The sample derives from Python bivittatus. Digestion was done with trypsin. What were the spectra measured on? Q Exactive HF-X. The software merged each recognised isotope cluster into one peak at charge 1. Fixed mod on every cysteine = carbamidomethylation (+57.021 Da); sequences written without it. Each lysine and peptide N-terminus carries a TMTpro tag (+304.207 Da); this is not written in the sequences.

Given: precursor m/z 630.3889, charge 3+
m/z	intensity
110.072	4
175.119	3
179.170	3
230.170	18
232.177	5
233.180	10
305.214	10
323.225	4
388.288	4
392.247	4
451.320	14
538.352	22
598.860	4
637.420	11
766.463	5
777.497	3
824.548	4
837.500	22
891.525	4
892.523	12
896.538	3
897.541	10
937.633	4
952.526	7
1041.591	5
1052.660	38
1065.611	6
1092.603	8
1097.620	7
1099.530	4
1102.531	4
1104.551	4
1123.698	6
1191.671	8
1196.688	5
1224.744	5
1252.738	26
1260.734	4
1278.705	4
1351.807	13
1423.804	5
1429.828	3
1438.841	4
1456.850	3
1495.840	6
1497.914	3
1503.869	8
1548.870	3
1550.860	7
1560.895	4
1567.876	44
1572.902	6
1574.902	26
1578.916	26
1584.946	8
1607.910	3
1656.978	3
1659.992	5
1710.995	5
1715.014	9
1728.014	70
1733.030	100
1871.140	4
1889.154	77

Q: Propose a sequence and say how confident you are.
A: SKLDAEVSK
ID confidence: very strong
Runners-up: none close

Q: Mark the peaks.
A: intact tag 305.214, b1 392.247, y1 451.320, y2 538.352, y3 637.420, y4 766.463, b2 824.548, y5 837.500, b3 937.633, y6 952.526, b4 1052.660, y7 1065.611, b5 1123.698, a6 1224.744, b6 1252.738, b7 1351.807, b8 1438.841, y8 1497.914, precursor 1889.154

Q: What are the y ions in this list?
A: y1, y2, y3, y4, y5, y6, y7 and y8.

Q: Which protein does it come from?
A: Catenin alpha-1 (CTNNA1, A0A9F2QY62), residues 695 to 703.